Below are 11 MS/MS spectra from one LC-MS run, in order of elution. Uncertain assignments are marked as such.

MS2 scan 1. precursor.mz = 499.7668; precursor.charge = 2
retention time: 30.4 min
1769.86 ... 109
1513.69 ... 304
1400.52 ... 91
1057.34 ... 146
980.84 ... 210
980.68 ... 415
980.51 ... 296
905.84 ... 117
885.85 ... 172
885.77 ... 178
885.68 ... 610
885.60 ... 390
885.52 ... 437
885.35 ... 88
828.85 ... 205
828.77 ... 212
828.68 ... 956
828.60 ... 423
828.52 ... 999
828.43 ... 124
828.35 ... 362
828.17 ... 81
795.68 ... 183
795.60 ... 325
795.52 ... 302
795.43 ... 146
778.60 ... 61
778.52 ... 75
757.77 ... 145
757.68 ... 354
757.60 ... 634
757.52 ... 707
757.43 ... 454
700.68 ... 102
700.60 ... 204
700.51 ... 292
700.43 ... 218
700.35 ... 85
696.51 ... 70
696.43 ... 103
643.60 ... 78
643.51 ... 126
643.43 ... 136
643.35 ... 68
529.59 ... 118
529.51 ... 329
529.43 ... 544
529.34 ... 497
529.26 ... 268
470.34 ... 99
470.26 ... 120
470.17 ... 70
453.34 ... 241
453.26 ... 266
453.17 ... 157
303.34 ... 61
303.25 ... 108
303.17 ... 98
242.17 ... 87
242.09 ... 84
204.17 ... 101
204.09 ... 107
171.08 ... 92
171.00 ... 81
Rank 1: LGAGGNPEVGK (0.90)
Annotation: 204.09 is y2, 303.25 is y3, 529.43 is y5, 643.43 is y6, 700.51 is y7, 757.52 is y8, 828.52 is y9, 885.68 is y10, 171.08 is b2, 242.17 is b3, 470.26 is b6, 696.43 is b8, 795.60 is b9, 453.26 is b6-NH3, 778.52 is b9-NH3

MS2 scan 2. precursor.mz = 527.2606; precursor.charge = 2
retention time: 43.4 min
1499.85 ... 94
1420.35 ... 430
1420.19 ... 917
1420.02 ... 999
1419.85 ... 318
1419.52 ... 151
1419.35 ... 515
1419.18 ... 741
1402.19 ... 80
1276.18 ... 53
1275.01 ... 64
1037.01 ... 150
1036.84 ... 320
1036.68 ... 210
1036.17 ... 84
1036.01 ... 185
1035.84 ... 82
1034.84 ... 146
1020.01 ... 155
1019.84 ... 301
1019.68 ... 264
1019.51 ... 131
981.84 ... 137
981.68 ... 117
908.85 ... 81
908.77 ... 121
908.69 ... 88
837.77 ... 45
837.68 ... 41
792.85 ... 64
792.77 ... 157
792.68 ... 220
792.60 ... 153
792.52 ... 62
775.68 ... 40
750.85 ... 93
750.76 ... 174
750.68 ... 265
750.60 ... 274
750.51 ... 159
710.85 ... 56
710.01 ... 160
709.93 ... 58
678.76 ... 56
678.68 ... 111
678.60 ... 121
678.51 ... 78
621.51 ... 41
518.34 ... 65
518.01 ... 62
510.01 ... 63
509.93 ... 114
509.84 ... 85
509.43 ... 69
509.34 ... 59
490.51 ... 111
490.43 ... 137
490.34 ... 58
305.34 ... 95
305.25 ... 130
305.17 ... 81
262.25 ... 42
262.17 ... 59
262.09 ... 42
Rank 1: FNNGMTTIR (0.65)
Annotation: 490.43 is y4, 621.51 is y5, 678.60 is y6, 792.68 is y7, 262.17 is b2, 775.68 is y7-NH3, 518.34 is precursor-H2O(2+)

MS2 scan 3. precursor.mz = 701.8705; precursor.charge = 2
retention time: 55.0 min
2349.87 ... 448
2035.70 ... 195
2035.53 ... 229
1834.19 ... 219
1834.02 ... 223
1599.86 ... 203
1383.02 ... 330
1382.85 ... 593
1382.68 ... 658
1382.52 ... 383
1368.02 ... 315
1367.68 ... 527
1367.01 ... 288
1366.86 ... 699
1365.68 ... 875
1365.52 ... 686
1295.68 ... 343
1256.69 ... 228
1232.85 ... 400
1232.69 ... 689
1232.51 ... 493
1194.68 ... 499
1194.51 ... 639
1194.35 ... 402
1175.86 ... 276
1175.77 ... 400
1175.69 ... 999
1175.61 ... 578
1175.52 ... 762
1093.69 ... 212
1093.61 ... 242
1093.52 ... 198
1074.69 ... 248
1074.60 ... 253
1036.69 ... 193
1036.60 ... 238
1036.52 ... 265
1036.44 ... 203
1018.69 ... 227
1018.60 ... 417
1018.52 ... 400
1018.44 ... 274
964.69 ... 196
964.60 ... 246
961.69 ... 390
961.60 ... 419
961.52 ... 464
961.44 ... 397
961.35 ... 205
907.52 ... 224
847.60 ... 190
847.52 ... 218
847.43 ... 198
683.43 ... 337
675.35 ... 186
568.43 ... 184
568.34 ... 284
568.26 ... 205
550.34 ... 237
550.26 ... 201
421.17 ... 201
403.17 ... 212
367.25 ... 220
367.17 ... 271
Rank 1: [+57.0215]-GITINTAHVEYK (0.25)
Annotation: 675.35 is y5, 847.52 is y7, 961.52 is y8, 1074.60 is y9, 1175.69 is y10, 964.60 is b9, 1093.61 is b10, 1256.69 is b11, 421.17 is y3-H2O

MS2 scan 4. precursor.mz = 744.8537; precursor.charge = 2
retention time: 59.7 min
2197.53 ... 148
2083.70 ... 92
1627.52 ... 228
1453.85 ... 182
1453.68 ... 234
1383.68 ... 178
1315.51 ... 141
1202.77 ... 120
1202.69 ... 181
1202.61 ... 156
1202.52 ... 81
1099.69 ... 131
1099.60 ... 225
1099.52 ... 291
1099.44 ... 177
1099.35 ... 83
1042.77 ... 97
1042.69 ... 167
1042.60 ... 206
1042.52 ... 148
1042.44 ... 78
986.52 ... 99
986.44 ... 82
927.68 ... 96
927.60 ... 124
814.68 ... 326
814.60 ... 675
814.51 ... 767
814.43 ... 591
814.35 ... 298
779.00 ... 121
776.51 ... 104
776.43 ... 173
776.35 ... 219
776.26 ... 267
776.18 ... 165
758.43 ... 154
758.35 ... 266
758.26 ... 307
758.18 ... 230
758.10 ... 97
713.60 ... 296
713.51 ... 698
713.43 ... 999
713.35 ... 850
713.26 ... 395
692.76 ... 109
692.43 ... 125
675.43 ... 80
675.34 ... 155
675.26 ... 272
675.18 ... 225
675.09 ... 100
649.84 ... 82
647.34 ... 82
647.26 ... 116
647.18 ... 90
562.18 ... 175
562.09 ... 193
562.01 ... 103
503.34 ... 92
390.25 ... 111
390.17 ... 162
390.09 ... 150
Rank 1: [+57.0215]-DNC[+57.0215]DITPLIDQK (0.50); alternatively DNC[+57.0215]D[+57.0215]ITPLIDQK (0.10); alternatively D[+57.0215]NC[+57.0215]DITPLIDQK (0.10)
Too few site-determining ions to place the modification firmly.
Annotation for the first candidate: 390.17 is y3, 503.34 is y4, 713.43 is y6, 814.51 is y7, 927.60 is y8, 1042.60 is y9, 1202.69 is y10, 562.09 is b4, 675.26 is b5, 776.26 is b6, 986.52 is b8, 1099.52 is b9, 758.26 is b6-H2O, 647.26 is a5

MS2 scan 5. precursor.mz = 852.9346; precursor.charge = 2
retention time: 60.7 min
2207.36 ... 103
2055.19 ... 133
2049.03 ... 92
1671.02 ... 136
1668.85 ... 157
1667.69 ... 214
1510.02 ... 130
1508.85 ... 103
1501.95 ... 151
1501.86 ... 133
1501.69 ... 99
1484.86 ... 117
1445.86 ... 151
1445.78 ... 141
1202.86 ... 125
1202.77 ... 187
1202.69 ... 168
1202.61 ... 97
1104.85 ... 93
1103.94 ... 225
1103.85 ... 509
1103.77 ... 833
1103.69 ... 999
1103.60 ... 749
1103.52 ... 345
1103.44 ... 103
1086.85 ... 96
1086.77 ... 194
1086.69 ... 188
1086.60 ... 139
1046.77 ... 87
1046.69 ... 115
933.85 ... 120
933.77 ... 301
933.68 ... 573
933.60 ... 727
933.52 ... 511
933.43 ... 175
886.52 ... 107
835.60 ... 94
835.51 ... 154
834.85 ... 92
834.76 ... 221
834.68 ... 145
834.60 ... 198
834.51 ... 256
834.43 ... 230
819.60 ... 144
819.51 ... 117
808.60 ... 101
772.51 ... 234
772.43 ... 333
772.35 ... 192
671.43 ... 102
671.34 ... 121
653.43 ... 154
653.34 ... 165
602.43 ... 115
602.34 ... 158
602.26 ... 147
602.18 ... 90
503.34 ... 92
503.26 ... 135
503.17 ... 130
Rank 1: VC[+57.0215]DQVGINSNTSLIGK (0.90)
Annotation: 819.60 is y8, 933.60 is y9, 1046.69 is y10, 1103.69 is y11, 1202.77 is y12, 1445.86 is y14, 503.26 is b4, 602.34 is b5, 772.43 is b7, 886.52 is b8, 1501.95 is b14, 1086.69 is y11-NH3, 1484.86 is b14-NH3

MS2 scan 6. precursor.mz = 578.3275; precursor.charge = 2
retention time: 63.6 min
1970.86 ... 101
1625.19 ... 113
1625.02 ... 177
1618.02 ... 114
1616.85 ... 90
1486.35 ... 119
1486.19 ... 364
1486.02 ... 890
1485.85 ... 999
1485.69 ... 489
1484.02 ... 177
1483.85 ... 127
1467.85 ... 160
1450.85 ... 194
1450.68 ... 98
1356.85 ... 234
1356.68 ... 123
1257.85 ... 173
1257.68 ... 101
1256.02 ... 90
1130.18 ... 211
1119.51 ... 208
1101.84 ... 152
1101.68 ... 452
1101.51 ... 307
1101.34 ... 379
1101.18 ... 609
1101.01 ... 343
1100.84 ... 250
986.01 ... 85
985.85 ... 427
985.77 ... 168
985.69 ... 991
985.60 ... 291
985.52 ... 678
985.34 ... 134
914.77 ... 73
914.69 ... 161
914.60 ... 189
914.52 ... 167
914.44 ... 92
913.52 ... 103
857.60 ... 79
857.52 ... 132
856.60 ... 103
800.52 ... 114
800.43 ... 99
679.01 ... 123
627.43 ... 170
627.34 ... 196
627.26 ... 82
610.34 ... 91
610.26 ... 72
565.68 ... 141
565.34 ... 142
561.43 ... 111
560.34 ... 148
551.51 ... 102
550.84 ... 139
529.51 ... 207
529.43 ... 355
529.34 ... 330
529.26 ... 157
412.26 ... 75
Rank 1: AVAGDNVGALLR (0.70)
Annotation: 529.43 is y5, 857.52 is y8, 914.60 is y9, 985.69 is y10, 627.34 is b7, 610.34 is b7-NH3

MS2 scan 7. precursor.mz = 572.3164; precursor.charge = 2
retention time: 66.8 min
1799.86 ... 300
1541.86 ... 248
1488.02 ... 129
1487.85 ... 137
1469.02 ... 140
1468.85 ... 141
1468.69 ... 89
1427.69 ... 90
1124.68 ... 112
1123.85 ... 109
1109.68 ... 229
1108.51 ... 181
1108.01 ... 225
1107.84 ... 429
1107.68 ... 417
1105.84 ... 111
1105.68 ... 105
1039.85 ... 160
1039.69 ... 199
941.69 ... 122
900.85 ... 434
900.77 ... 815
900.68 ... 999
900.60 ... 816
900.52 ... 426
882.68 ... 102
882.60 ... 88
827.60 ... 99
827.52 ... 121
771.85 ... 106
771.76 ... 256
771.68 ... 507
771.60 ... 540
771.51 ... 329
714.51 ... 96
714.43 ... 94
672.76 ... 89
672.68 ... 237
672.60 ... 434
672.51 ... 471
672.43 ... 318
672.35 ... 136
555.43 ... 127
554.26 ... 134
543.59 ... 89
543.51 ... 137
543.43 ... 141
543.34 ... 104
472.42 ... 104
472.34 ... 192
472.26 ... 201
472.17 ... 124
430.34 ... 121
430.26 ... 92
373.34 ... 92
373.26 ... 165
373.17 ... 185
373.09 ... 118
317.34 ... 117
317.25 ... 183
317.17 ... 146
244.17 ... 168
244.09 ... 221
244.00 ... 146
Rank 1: NEEVEIIGLK (0.90)
Annotation: 317.25 is y3, 430.34 is y4, 543.43 is y5, 672.51 is y6, 771.60 is y7, 900.68 is y8, 244.09 is b2, 373.17 is b3, 472.26 is b4, 714.51 is b6, 827.52 is b7, 882.68 is y8-H2O

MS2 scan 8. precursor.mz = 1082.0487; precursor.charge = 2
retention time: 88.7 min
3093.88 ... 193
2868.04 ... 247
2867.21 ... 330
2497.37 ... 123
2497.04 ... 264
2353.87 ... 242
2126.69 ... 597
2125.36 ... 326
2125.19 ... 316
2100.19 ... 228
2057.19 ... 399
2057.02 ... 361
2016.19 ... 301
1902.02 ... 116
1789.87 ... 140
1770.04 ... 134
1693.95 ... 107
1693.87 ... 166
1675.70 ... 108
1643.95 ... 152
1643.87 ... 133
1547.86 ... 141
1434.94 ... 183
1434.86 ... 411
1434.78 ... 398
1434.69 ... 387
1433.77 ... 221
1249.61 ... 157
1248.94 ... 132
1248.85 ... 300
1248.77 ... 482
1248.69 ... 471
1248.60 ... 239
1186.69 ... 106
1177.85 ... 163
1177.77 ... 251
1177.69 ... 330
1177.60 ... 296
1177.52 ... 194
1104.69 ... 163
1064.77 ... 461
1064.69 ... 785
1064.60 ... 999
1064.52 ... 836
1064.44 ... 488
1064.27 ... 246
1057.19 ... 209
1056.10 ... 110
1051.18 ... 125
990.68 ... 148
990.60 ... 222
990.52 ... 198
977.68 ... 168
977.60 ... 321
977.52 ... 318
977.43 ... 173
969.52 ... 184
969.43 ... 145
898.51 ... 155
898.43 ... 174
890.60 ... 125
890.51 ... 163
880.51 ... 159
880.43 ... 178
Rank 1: ALTTDNLWALSSNSSVENIK (0.90)
Annotation: 890.51 is y8, 977.60 is y9, 1064.60 is y10, 1177.69 is y11, 1248.77 is y12, 1434.86 is y13, 1547.86 is y14, 1186.69 is b11, 1789.87 is b17, 898.43 is b8-NH3, 969.52 is b9-NH3, 1643.87 is b16-NH3 or y15-H2O

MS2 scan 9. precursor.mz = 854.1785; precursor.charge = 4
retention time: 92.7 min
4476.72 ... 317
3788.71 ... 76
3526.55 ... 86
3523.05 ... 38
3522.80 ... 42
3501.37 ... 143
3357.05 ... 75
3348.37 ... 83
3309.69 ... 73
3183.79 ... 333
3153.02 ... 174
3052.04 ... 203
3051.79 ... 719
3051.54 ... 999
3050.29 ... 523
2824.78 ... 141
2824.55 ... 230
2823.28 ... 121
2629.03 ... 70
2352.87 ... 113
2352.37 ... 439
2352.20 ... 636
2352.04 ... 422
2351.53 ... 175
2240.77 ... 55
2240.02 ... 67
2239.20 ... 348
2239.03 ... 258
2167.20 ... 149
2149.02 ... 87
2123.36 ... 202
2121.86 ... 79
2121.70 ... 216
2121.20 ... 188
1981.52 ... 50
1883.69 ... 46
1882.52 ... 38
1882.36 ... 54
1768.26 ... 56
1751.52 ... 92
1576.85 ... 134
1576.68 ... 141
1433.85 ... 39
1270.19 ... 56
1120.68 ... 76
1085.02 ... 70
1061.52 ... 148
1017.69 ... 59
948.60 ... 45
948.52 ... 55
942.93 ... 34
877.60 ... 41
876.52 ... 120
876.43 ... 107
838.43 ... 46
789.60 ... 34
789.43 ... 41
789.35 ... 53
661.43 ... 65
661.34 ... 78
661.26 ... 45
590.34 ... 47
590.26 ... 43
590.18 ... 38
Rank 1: LNVKPESVQAYVAGEHGDSSVAIWSQANIMGR (0.55)
Annotation: 590.34 is y5, 661.34 is y6, 789.35 is y7, 876.52 is y8, 2239.20 is b22, 2352.20 is b23, 2824.55 is b27, 3051.54 is b29, 1061.52 is b30(3+), 2167.20 is y21-H2O, 877.60 is y8 isotope, 2240.02 is b22 isotope

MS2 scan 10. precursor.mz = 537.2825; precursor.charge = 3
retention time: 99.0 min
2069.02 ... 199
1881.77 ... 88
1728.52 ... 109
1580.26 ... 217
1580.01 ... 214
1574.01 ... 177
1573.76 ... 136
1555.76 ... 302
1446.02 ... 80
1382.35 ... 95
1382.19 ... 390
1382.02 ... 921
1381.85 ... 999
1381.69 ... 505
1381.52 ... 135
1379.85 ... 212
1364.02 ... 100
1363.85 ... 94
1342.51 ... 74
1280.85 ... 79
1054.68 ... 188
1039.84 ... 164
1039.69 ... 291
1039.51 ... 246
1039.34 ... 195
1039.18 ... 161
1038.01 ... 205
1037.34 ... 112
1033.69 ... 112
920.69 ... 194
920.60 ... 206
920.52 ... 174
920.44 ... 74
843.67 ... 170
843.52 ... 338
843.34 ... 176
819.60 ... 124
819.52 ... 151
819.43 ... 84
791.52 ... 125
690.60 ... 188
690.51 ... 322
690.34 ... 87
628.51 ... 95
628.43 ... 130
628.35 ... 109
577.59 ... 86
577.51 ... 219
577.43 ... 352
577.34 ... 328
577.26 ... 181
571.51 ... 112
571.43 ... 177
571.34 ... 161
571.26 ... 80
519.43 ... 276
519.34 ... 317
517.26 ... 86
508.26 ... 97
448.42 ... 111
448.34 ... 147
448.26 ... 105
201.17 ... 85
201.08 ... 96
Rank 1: DITQIGYELQ[+0.9840]STIK (0.90)
Annotation: 448.34 is y4, 577.43 is y5, 690.51 is y6, 819.52 is y7, 1039.69 is y9, 1280.85 is y11, 1381.85 is y12, 571.43 is b5, 628.43 is b6, 791.52 is b7, 920.60 is b8, 1033.69 is b9, 517.26 is b9(2+), 1363.85 is y12-H2O, 201.17 is a2

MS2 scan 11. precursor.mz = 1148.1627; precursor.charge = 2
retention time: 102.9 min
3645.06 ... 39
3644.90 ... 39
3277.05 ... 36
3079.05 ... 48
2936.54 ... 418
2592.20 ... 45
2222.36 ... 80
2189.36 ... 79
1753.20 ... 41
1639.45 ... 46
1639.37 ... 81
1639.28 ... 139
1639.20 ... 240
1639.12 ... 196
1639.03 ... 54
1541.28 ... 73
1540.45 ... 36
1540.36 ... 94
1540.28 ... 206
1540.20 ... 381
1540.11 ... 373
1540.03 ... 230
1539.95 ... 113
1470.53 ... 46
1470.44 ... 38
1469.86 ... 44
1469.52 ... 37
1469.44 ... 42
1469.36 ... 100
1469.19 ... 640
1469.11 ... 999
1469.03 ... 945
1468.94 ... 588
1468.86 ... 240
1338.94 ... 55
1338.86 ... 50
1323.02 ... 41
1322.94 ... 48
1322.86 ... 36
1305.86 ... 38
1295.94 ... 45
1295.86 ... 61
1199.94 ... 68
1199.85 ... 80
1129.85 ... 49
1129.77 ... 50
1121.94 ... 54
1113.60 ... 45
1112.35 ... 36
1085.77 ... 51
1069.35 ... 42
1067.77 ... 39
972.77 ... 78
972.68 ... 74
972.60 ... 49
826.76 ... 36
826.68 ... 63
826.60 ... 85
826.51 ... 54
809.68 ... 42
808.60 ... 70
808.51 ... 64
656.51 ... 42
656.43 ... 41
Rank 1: LINDTVVAPATNISTQAIALIR with an M+1 precursor (0.85)
Annotation: 972.77 is y9, 1085.77 is y10, 1199.85 is y11, 1469.11 is y14, 1540.20 is y15, 1639.28 is y16, 826.60 is b8, 1322.94 is b13, 1639.03 is b16, 808.60 is b8-H2O, 1305.86 is b13-NH3

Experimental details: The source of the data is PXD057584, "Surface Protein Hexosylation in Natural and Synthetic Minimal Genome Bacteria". The study covers Mycoplasmoides genitalium G37 and Mycoplasma mycoides subsp. capri str. GM12. Recorded for this sample: strain: JCVI-Syn3A; material: membrane-enriched cell fraction; genotype: synthetic minimal genome; medium: SP4 medium with 3 mg/mL maltose; time: stationary phase; extract: trypsin/Lys-C digest, C18 cleanup. Protein digestion was performed with trypsin. Instrument for these spectra: LTQ Orbitrap Velos Pro. Low-resolution MS/MS; allow 0.5 m/z on fragment masses.